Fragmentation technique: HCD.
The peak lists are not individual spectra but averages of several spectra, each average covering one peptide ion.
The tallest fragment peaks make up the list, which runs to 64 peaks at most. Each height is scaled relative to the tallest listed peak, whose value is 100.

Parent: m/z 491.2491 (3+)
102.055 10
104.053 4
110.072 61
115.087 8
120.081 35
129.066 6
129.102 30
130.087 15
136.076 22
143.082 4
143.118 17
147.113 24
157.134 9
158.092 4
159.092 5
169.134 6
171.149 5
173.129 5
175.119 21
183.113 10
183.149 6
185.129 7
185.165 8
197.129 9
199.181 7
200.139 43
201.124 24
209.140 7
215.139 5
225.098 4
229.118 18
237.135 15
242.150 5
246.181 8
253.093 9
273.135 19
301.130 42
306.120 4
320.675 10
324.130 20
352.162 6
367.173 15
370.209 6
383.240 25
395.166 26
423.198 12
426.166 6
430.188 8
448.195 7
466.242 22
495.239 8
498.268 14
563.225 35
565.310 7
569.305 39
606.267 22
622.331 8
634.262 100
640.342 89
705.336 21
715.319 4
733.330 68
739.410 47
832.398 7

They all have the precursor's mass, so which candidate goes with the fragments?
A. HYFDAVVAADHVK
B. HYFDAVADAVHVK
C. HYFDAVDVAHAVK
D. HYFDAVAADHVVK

Option A. The matched b and y ions number 16 for A, 11 for B, 10 for C and 11 for D.

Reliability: secure
Peak annotations: b5 at 634.26, y6 at 640.34, b6 at 733.33, immonium H at 110.07, y7 at 739.41, b2 at 301.13, y5 at 569.31, immonium F at 120.08, b4 at 563.23, y1-H2O at 129.10, int. AADH at 395.17, y3 at 383.24, y1 at 147.11, a5 at 606.27, immonium Y at 136.08, a6 at 705.34, int. ADH at 324.13, a2 at 273.14, b6++ at 367.17, int. HV at 237.14, y1-NH3 at 130.09, y4 at 498.27, int. ADHV at 423.20, y6++ at 320.68, int. DH at 253.09, b3-H2O at 430.19, y2 at 246.18, y6-H2O at 622.33, int. AA-CO at 115.09, b7 at 832.40, b3 at 448.20, int. HV-CO at 209.14, y7++ at 370.21, int. DHV at 352.16, int. YFD at 426.17, int. VAA at 242.15, b6-H2O at 715.32, int. AA at 143.08, int. DH-CO at 225.10